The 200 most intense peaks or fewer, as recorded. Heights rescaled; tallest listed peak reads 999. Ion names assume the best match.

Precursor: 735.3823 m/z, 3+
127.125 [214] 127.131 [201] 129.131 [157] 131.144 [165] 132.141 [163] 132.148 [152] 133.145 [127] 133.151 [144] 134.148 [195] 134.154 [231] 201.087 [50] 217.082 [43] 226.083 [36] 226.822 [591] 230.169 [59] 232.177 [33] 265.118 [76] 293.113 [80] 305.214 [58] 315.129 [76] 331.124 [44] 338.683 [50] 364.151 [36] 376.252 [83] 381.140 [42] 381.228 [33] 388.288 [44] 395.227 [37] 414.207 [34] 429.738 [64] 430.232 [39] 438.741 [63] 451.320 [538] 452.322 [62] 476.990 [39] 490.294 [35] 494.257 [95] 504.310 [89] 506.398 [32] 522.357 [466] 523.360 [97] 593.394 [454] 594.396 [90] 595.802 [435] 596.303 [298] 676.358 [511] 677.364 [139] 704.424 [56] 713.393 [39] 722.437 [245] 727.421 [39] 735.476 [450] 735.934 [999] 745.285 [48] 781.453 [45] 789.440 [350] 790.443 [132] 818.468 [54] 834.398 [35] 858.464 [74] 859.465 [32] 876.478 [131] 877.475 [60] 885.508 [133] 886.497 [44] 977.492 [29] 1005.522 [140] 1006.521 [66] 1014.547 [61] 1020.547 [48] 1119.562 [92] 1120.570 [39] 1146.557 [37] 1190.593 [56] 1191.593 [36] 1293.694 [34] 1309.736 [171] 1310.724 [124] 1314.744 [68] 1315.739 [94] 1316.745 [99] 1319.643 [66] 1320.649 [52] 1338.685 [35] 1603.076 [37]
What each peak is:
ion	m/z
reporter ion	127.125
reporter ion	127.131
reporter ion	129.131
reporter ion	131.144
reporter ion	132.141
reporter ion	132.148
reporter ion	133.145
reporter ion	133.151
reporter ion	134.148
reporter ion	134.154
int. AE	201.087
int. SE	217.082
int. EY-CO	265.118
int. EY	293.113
whole tag	305.214
int. ENA	315.129
int. SEN	331.124
int. AEY	364.151
b1	376.252
y1	451.320
y1 13C	452.322
b2	504.310
y2	522.357
y2 13C	523.360
y3	593.394
y3 13C	594.396
b4	676.358
b4 13C	677.364
y4-H2O	704.424
y4	722.437
b5	789.440
b5 13C	790.443
b6-H2O	858.464
b6-H2O 13C	859.465
b6	876.478
b6 13C	877.475
y5	885.508
b7	1005.522
b7 13C	1006.521
y6	1014.547
b8	1119.562
b8 13C	1120.570
b9	1190.593
b9 13C	1191.593
b10	1319.643
b10 13C	1320.649
What it could be:
1. (tmtpro)-AQGDISENAEYEAAK(tmtpro) (99%)
Modified residues: a TMTpro tag on the N-terminus and a TMTpro tag on K15
Mass error: -0.1 ppm
Bond coverage: 13 of 14

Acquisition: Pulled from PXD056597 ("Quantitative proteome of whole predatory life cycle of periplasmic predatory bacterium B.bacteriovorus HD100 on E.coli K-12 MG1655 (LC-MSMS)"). The biological material was derived from Bdellovibrio bacteriovorus HD100. Recorded for this sample: strain: HD100 and K-12 MG1655; material: cell pellet; genotype: wild type; medium: Ca/HEPES buffer. The digest was prepared with trypsin. For these measurements the instrument was Orbitrap Fusion Lumos.